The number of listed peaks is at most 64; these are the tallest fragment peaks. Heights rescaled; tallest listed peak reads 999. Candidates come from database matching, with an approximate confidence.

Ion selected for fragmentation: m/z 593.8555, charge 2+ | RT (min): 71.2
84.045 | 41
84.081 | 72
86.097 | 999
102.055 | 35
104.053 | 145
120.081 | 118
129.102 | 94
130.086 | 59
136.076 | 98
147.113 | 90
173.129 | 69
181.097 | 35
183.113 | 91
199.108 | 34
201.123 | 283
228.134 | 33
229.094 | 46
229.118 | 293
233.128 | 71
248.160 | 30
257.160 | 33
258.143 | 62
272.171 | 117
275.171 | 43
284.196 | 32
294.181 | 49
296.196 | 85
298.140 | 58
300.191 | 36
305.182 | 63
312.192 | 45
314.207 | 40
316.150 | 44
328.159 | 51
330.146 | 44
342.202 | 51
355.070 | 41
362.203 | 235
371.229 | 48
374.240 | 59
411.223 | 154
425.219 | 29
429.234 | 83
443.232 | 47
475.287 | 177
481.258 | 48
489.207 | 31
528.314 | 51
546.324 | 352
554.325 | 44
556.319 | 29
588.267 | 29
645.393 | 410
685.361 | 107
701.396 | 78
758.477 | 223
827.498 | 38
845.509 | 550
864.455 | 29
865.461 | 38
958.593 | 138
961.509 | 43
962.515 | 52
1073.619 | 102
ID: LDISLVALGGTK
Chance of being right: 99%
Lower-ranked matches: none
Theoretical neutral mass: 1185.6969 Da | Precursor mass error: -0.4 ppm | Bonds covered: 11 of 11 | Protein: Putative outer membrane protein (PBR_0630, D8DZM3) | Residues: 550-561 | Species: Segatella baroniae | Order not shown by the fragments: none
Peak assignments: {"immonium K-NH3": 84.081, "immonium L/I": 86.097, "y1-H2O": 129.102, "y1-NH3": 130.086, "y1": 147.113, "a2": 201.123, "internal-LGG": 228.134, "b2": 229.118, "y2": 248.160, "internal-LVA": 284.196, "internal-DIS-H2O": 298.140, "internal-SLV": 300.191, "y3": 305.182, "a3": 314.207, "internal-DIS": 316.150, "b3": 342.202, "y4": 362.203, "y8-NH3++": 371.229, "b4-H2O": 411.223, "b4": 429.234, "y5": 475.287, "y6-H2O": 528.314, "y6": 546.324, "y7": 645.393, "y8": 758.477, "y9-H2O": 827.498, "y9": 845.509, "y10": 958.593, "y11": 1073.619}
Likely co-fragmented peptide: MPTIIEMPYNNVVQK [z=3] - y2 275.171, b3 330.146, y3 374.240, b4 443.232, b5 556.319, b6 685.361, y6 701.396, y7 864.455, y8 961.509

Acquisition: organism=Segatella baroniae B14. Sample details: strain: B14; material: cells; medium: M2-B. The protein sample was treated with trypsin for digestion. Spectra were acquired by HCD fragmentation; the instrument was Q Exactive HF.